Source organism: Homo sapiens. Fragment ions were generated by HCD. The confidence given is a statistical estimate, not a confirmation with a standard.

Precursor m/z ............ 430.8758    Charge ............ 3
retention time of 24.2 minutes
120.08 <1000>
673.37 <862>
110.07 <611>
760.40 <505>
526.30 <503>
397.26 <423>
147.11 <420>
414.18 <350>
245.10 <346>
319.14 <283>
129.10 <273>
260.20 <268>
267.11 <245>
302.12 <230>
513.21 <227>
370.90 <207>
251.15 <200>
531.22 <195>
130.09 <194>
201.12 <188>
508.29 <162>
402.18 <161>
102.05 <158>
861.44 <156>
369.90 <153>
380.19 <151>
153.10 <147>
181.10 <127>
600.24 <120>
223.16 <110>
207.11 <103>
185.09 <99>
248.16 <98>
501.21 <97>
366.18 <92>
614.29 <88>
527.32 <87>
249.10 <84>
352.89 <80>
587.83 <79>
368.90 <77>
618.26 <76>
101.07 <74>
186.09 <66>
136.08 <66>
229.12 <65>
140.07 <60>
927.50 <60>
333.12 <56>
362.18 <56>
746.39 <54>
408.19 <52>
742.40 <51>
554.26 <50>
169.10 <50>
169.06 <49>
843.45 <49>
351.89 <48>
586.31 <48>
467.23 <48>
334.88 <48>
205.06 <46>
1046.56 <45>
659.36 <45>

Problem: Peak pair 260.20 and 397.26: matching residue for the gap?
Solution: The distance between the peaks is 137.06, which fits the residue mass of histidine (H), 137.06.

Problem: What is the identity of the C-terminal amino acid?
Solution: Lysine (K).

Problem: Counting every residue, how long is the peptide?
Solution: Length: 11 residues.

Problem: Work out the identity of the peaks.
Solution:
m/z 147.11: y1+
m/z 260.20: y2+
m/z 397.26: y3+
m/z 526.30: y4+
m/z 673.37: y5+
m/z 760.40: y6+
m/z 861.44: y7+
m/z 245.10: b2+
m/z 302.12: b3+
m/z 531.22: b5+
m/z 129.10: y1-H2O+
m/z 130.09: y1-NH3+
m/z 508.29: y4-H2O+
m/z 181.10: b2-CH4SO+
m/z 366.18: b4-CH4SO+
m/z 513.21: b5-H2O+
m/z 600.24: b6-H2O+
m/z 186.09: int GQ
m/z 205.06: int M(ox)G
m/z 223.16: int HL-CO
m/z 249.10: int EH-H2O
m/z 251.15: int HL
m/z 267.11: int EH
m/z 333.12: int M(ox)GQ
m/z 362.18: int EHL-H2O
m/z 380.19: int EHL
m/z 414.18: int FEH
m/z 501.21: int SFEH
m/z 101.07: immonium Q
m/z 102.05: immonium E
m/z 110.07: immonium H
m/z 120.08: immonium F

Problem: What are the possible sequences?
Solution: PM(ox)GQTSFEHLK (confident, 99%)

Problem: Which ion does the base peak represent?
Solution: You are looking at immonium F at m/z 120.08, which corresponds to the immonium ion of phenylalanine.

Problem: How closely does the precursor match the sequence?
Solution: Calculated m/z: 430.8764; error: -1.4 ppm.